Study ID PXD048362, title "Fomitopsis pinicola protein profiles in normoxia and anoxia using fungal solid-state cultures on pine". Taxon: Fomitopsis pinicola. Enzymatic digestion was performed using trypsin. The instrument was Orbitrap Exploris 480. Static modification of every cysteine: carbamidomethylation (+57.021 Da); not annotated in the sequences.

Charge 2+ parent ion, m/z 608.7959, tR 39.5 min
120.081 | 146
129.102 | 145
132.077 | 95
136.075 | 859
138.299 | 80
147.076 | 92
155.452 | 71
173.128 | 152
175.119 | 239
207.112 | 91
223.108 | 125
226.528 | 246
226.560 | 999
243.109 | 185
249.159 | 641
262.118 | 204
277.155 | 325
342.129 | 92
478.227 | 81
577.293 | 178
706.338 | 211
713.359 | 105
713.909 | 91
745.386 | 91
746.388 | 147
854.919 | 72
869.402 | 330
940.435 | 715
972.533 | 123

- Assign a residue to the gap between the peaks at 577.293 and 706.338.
  The gap amounts to 129.045; the matching residue is glutamate (E) at residue mass 129.043.

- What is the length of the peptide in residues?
  Peptide length = 10 residues.

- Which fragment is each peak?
  136.075 imm Y, 175.119 y1, 249.159 a2, 277.155 b2, 478.227 y4, 577.293 y5, 706.338 y6, 869.402 y7, 940.435 y8

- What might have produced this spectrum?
  YLAYEVTSDR
Reliability: 0.99

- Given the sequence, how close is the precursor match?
  The error is +0.1 ppm relative to the theoretical m/z of 608.7959.

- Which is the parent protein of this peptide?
  Sorting nexin MVP1 (DAEQUDRAFT_763450, A0A165SGR0, Daedalea quercina), residues 258 to 267; the same sequence is also encoded elsewhere (other genes: 1).

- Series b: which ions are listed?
  b2.